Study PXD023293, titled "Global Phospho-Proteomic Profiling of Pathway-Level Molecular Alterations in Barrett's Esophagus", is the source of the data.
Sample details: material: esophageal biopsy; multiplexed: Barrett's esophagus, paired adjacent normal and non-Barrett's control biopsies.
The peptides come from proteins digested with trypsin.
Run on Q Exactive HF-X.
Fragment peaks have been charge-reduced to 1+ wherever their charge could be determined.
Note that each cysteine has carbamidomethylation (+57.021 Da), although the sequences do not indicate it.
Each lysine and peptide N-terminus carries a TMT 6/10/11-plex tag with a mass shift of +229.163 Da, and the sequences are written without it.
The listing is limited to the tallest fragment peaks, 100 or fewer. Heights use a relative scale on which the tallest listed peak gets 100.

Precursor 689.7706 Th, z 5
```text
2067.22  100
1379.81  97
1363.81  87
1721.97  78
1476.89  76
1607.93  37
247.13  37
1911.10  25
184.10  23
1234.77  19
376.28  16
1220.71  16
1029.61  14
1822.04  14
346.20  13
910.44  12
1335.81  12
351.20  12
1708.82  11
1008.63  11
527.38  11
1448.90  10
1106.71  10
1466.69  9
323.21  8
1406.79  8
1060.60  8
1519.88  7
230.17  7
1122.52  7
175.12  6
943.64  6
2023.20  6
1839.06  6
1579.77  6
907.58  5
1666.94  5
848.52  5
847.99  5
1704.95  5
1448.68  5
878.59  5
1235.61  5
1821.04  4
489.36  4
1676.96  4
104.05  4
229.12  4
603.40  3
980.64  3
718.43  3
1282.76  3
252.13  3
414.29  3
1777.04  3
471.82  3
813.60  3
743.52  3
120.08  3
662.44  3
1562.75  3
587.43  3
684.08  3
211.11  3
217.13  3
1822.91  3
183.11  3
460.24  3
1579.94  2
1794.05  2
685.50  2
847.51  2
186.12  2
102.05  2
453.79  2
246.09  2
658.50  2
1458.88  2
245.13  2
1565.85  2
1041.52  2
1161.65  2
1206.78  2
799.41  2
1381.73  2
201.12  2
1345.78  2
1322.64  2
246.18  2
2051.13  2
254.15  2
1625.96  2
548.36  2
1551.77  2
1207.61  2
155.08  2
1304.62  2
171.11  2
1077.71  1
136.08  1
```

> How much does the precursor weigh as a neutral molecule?
3443.817 Da = 5 × (m/z − 1.00728).

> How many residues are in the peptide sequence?
It has 28 residues.

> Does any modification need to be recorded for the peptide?
No, nothing to report.

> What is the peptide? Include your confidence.
ACPSHQPDISSGLELPFPPGVPTLDNIK
Reliability: confident

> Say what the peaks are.
102.05 immonium E; 120.08 immonium F; 230.17 tag ion; 252.13 int PPG; 254.15 int PGV; 351.20 y4-NH3^2; 376.28 y1; 489.36 y2; 603.40 y3; 718.43 y4; 910.44 b6; 1029.61 y7; 1122.52 b8; 1207.61 a9; 1235.61 b9; 1282.76 y10; 1304.62 b10-H2O; 1322.64 b10; 1379.81 y11; 1448.68 b12-H2O; 1466.69 b12; 1551.77 a13; 1562.75 b13-NH3; 1579.77 b13; 1708.82 b14

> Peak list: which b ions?
b6, b8, b9, b10, b12, b13 and b14.

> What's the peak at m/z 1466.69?
At m/z 1466.69 the ion is b12, which denotes the first 12 residues (ACPSHQPDISSG), charge 1+.